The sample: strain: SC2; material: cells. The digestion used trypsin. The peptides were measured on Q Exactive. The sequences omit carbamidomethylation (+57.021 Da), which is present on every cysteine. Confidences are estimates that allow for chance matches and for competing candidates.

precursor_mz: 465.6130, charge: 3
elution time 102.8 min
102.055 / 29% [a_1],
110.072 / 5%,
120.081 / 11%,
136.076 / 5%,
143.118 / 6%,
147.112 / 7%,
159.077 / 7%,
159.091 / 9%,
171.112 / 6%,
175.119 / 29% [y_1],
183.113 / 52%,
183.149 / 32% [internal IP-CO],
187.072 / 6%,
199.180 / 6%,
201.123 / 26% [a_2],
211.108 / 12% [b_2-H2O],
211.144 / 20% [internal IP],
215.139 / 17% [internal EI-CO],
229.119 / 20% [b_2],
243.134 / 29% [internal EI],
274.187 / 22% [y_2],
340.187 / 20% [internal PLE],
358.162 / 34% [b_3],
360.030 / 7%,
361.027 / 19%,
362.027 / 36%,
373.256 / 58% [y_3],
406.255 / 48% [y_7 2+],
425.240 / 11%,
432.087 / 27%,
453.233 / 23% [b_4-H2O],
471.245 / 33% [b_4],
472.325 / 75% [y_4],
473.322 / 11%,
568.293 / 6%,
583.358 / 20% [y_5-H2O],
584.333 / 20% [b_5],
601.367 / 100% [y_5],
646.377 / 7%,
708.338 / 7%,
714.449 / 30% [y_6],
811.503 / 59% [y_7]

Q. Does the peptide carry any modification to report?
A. Modifications to report: none.

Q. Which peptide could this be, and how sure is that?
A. EVEIIPLEVVVR
Chance of being right: 99%
Other possibilities: none in contention

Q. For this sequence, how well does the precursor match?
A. From the calculated m/z, 465.6133, an error of -0.6 ppm follows.

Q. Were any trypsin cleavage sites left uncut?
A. Missed cleavages: none.

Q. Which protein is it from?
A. Phosphoribosylaminoimidazole-succinocarboxamide synthase (purC1, A0A9W6GWJ3, Methylocystis echinoides), residues 105 to 116 (not unique: other genes encoding it, 1).